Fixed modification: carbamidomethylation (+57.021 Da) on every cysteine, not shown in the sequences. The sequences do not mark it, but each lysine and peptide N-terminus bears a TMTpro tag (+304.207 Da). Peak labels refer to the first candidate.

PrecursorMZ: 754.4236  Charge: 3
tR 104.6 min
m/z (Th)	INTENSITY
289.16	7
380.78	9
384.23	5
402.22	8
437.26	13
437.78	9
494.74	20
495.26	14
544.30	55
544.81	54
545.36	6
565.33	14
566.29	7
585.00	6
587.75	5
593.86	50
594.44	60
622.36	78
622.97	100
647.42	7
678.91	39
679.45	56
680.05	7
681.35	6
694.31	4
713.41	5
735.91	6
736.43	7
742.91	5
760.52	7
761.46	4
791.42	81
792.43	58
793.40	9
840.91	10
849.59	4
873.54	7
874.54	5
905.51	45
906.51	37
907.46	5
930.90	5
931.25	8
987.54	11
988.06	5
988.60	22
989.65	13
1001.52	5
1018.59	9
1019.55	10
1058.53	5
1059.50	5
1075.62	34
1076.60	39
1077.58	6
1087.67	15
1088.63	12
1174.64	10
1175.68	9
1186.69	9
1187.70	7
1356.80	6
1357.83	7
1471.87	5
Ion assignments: 289.16 y2 +NR, 402.22 y3 +I, 565.33 y4 +Y, 694.31 y5 +E, 791.42 y6 +P, 905.51 y7 +N, 1018.59 y8 +L, 1075.62 y9 +G, 1174.64 y10 +V, 587.75 y10++, 647.42 b3 +VQD, 760.52 b4 +L, 380.78 b4++, 873.54 b5 +L, 437.26 b5++, 988.60 b6 +D, 494.74 b6++, 1087.67 b7 +V, 1186.69 b8 +V, 593.86 b8++, 622.36 b9++ +G, 1356.80 b10 +L, 678.91 b10++, 735.91 b11++ +N, 987.54 b15++, 384.23 y3-H2O, 1001.52 y8-NH3, 1058.53 y9-NH3, 585.00 b8-H2O++, 566.29 y4 13C, 761.46 b4 13C, 874.54 b5 13C, 989.65 b6 13C, 1088.63 b7 13C, 1175.68 y10 13C, 1187.70 b8 13C
Matches:
#1 VQDLLDVVGLNPEYINR (confident)
Molecular formula: C95[13C]7H166N24[15N]2O31
Theoretical neutral mass: 2260.2388 Da
Error: +4.5 ppm
Matched intensity: 50%
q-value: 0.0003
Species: Streptomyces formicae

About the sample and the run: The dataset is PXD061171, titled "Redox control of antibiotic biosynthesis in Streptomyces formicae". Sample organism: Streptomyces formicae. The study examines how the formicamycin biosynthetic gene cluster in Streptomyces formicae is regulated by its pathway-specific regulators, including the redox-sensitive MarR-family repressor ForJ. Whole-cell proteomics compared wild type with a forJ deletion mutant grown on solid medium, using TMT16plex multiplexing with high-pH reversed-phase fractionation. The sample: material: whole-cell biomass; medium: SFM agar; time: 5 days growth. Proteolysis was carried out with trypsin. MS2 spectra: CID, acquired on Orbitrap Eclipse. Fragment tolerance: 0.5 m/z.